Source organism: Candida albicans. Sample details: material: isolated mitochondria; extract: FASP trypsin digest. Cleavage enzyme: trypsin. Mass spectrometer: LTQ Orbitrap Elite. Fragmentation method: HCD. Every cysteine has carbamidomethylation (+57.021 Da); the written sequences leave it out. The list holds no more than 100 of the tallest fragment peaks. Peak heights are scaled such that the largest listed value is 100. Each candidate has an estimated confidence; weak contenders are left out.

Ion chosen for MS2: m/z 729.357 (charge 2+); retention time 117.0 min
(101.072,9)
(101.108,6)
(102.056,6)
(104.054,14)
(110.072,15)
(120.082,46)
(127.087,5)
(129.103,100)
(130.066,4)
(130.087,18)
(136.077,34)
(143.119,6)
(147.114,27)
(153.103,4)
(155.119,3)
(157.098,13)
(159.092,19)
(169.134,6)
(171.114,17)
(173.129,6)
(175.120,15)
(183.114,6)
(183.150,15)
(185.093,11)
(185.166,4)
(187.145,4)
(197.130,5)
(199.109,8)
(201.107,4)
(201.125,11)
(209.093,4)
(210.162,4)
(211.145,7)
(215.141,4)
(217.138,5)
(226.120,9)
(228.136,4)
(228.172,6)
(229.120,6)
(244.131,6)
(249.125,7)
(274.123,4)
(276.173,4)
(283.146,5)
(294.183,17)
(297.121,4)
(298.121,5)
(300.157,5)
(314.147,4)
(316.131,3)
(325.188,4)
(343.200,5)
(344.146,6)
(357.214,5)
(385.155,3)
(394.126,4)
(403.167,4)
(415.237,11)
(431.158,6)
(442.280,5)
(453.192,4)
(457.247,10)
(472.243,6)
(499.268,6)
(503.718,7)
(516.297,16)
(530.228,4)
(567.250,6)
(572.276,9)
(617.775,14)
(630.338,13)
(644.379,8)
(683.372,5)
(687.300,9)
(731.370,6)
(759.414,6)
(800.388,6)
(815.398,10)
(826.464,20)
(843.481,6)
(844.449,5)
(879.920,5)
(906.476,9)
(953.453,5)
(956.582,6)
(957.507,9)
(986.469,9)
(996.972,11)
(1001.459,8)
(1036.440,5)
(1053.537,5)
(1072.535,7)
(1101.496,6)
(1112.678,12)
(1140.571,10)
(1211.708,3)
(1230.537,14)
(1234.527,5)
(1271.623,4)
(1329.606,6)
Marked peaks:
147.114,y1
294.183,y2
457.247,y3
572.276,y4
687.300,y5
800.388,y6
986.469,y7
1101.496,y8
1230.537,y9
1329.606,y10
228.172,b2
357.214,b3
472.243,b4
1001.459,b8
129.103,y1-H2O
130.087,y1-NH3
276.173,y2-H2O
210.162,b2-H2O
211.145,b2-NH3
101.108,a1
344.146,int(VED)
394.126,int(DDY)
431.158,int(EDW)
530.228,int(VEDW)
102.056,imm. E
120.082,imm. F
136.077,imm. Y
159.092,imm. W
Top candidate: KVEDWIDDYFK, confident, 99%
Modifications: none | Matched intensity: 44% | Bonds covered: 10 of 10 | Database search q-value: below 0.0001 | Source protein: Erv29p (ERV29, Q5AMR7) | Residues: 45-55 | Organism: Candida albicans | Neutral mass: 1456.699 Da